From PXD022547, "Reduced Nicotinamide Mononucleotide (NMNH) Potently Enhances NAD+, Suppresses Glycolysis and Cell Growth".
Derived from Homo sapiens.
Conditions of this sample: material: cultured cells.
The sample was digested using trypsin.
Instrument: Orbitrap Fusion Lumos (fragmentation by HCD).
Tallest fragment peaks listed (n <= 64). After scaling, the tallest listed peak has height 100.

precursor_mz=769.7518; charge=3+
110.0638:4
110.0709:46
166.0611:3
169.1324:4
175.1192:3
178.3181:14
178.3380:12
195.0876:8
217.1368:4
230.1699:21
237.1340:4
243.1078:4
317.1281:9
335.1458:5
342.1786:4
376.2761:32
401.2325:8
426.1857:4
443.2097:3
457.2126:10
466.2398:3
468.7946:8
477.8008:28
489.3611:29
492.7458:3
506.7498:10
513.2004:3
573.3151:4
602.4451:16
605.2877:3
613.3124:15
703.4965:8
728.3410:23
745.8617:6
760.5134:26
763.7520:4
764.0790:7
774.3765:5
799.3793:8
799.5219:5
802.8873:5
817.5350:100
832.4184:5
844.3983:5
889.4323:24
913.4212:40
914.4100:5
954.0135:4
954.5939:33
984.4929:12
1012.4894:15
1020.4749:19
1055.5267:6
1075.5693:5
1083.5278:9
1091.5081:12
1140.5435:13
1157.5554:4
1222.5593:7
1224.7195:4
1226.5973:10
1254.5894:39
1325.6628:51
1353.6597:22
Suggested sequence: IMRPDDANVAGNVHGGTILK[TMT6plex]
Estimated probability: 99%
Molecular formula: C96[13C]4H168N29[15N]O30S
Monoisotopic mass: 2306.2368 Da
Error: -1.4 ppm
Intensity explained: 82%
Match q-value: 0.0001
Protein: Cytosolic acyl coenzyme A thioester hydrolase (ACOT7, O00154)
Location: 59-78
Precursor neutral mass: 2306.234 Da
Residues whose order the peaks leave open: I1-R3, P4-D5
Peak assignments:
110.0709 → imm(H)
195.0876 → internal HG
217.1368 → a2
230.1699 → tag ion
237.1340 → internal VH
243.1078 → internal AGN
342.1786 → internal NVAG
376.2761 → y1
401.2325 → b3
457.2126 → b8^2
468.7946 → y7-18^2
477.8008 → y7^2
489.3611 → y2
506.7498 → b9^2
602.4451 → y3
613.3124 → b5
703.4965 → y4
728.3410 → b6
745.8617 → b14^2
760.5134 → y5
763.7520 → parent-18^3
764.0790 → parent-17^3
774.3765 → b15^2
799.3793 → b7
799.5219 → y6-18
802.8873 → b16^2
817.5350 → y6
844.3983 → b17-18^2
913.4212 → b8
954.0135 → y17^2
954.5939 → y7
984.4929 → a9
1012.4894 → b9
1055.5267 → a10
1083.5278 → b10
1140.5435 → b11
1224.7195 → y10
1226.5973 → a12
1254.5894 → b12
1325.6628 → a13
1353.6597 → b13